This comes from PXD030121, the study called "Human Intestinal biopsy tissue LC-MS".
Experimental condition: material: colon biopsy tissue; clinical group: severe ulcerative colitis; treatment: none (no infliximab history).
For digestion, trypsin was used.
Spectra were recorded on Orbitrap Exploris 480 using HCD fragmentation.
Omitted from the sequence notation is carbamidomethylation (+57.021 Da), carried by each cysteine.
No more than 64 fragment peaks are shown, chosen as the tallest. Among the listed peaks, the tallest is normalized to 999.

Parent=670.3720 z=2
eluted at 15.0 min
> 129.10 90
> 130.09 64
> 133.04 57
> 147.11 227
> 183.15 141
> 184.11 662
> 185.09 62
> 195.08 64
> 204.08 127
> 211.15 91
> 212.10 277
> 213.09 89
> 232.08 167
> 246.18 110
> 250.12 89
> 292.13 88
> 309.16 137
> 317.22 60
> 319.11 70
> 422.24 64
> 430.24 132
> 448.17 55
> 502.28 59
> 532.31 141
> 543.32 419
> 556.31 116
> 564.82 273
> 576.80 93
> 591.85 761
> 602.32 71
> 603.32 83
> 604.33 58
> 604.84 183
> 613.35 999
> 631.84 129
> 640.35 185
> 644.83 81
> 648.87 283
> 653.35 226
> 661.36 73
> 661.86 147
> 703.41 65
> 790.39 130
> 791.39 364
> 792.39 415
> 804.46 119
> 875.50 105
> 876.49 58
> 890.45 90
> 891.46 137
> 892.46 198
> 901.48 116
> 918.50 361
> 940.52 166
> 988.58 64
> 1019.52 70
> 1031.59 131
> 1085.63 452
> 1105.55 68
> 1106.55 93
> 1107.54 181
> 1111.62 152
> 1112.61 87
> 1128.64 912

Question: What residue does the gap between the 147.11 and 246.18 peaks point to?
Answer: For a gap of 99.07, the match is valine (V), with residue mass 99.07.

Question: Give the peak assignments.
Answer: y(11)++ 613.35, y(10) 1128.64, a(2) 184.11, y(8) 918.50, b(2) 212.10, y(10)++ 564.82, y(1) 147.11, y(11)-NH3++ 604.84, y(10)-NH3 1111.62, prec-NH3++ 661.86, y(5) 532.31, internal-PI-CO 183.15, b(3) 309.16, y(9) 1031.59, y(7) 804.46, y(8)-NH3 901.48, y(10)-NH3++ 556.31, y(2) 246.18, internal-PI 211.15, y(1)-H2O 129.10, b(3)-NH3 292.13, y(6) 703.41, y(1)-NH3 130.09, b(2)-NH3 195.08, b(4) 422.24, y(3) 317.22

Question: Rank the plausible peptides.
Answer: NPPINTK[Carbamyl]SQAVK
ID confidence: 90%

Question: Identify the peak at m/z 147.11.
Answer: The signal at m/z 147.11 is annotated y(1): the last residue (K), charge 1+.

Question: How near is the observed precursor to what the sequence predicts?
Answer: The theoretical m/z is 670.3701, which gives an error of +2.9 ppm.

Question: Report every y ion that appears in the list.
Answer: y1, y2, y3, y5, y6, y7, y8, y9, y10 and y11.